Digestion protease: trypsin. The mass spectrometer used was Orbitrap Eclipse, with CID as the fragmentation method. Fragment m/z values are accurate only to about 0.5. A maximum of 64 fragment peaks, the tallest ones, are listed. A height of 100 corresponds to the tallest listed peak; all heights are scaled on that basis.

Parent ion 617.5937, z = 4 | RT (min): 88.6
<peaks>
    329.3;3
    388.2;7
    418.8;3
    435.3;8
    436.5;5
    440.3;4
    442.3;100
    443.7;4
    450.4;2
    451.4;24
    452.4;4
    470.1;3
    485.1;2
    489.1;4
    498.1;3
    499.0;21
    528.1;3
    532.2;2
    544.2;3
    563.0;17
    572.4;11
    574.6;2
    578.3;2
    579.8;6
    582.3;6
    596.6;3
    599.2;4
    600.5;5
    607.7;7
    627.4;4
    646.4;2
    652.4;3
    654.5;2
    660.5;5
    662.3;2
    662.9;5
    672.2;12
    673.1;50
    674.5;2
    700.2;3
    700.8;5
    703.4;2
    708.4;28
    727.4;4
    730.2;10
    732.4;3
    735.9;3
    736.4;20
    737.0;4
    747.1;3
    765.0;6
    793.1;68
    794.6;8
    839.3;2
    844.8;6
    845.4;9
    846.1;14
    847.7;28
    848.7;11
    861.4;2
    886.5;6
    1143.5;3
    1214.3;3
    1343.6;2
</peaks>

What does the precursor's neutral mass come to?
With 1.00728 as the proton mass, (m/z − 1.00728) × 4 = 2466.346 Da.

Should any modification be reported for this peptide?
Yes, as follows: acetylation on the N-terminus, a TMTpro tag on K14 and a TMTpro tag on K15.

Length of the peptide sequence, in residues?
Peptide length = 15 residues.

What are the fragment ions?
451.4 [y_1], 442.3 [y_2++], 563.0 [y_4++], 489.1 [b_4], 730.2 [b_6], 886.5 [b_7], 443.7 [b_7++], 1143.5 [b_9], 572.4 [b_9++], 1343.6 [b_11], 672.2 [b_11++], 736.4 [b_12++], 793.1 [b_13++], 499.0 [b_8-H2O++ or y_3++], 452.4 [y_1 13C]

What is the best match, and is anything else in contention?
(ac)-GEMEQLRQEAEQLK(tmtpro)K(tmtpro) (confidence 99%)

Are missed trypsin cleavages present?
Cleavage did not occur after R7 and K14; the total is 2.

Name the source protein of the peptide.
Guanine nucleotide-binding protein G(I)/G(S)/G(T) subunit beta-3 (Gnb3, Q61011), residues 2 to 16.